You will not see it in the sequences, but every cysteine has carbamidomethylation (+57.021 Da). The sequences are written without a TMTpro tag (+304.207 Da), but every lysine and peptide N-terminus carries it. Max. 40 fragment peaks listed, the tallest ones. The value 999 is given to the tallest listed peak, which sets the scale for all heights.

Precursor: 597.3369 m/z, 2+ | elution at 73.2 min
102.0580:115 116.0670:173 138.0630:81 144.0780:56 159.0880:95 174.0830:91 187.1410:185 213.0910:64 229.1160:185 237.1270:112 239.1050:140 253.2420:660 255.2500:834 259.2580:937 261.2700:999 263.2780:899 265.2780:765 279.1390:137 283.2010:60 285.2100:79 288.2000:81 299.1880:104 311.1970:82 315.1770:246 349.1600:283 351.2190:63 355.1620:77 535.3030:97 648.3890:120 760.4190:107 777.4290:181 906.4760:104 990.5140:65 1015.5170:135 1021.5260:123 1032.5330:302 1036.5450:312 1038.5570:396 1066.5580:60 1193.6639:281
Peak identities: 288.2000 = y(2) +LR; 760.4190 = y(6); 535.3030 = b(2) +ET; 648.3890 = b(3) +I; 777.4290 = b(4) +E; 906.4760 = b(5) +E; 1193.6639 = prec
Sequences that fit:
#1 ETIEELR [0.85]
Mods: only the fixed ones; Calculated monoisotopic mass: 1192.6624 Da; Intensity explained: 10%; Residues the ladder does not order: L6-R7

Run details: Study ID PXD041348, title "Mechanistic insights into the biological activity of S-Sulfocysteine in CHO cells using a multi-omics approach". The sample originates from Cricetulus griseus. Conditions of this sample: run type: fraction series; strain: CHO-K1 GS; material: cells; extract: tryptic peptides, high pH reversed-phase fraction; fraction: fraction 1. Proteins were proteolysed with trypsin. Spectra were acquired on timsTOF Pro.